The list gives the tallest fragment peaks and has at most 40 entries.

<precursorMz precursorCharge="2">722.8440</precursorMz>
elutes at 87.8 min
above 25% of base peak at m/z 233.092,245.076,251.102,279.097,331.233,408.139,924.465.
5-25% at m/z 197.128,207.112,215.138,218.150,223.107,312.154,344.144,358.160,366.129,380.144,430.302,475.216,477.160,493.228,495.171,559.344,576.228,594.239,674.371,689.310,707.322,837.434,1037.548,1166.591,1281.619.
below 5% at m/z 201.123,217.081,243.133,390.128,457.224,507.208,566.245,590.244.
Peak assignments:
218.150 → y(2)
331.233 → y(3)
430.302 → y(4)
559.344 → y(5)
674.371 → y(6)
837.434 → y(7)
924.465 → y(8)
1037.548 → y(9)
1166.591 → y(10)
1281.619 → y(11)
279.097 → b(2)
408.139 → b(3)
201.123 → y(2)-NH3
390.128 → b(3)-H2O
590.244 → b(5)-H2O
251.102 → a(2)
380.144 → a(3)
215.138 → internal-EI-CO
217.081 → internal-DE-CO
243.133 → internal-EI
245.076 → internal-DE
344.144 → internal-DEV
358.160 → internal-DEI
366.129 → internal-SYD
493.228 → internal-EISY
495.171 → internal-SYDE
507.208 → internal-YDEV
Top candidate: YDEISYDEVLAK
Confidence in the match: near certain
Close rivals: none in contention
Modified residues: none; Chemical formula: C65H97N13O24; Calculated monoisotopic mass: 1443.6769 Da; Error: -2.4 ppm; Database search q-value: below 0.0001; Order not fixed by the main ion series: A11-K12

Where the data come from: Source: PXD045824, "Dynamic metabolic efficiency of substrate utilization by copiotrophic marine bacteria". The study's record names Alteromonas macleodii and Ruegeria pomeroyi DSS-3. The sample: strain: DSS-3; material: cells; medium: acetate. The peptides result from digestion with trypsin. Source instrument: Orbitrap Fusion.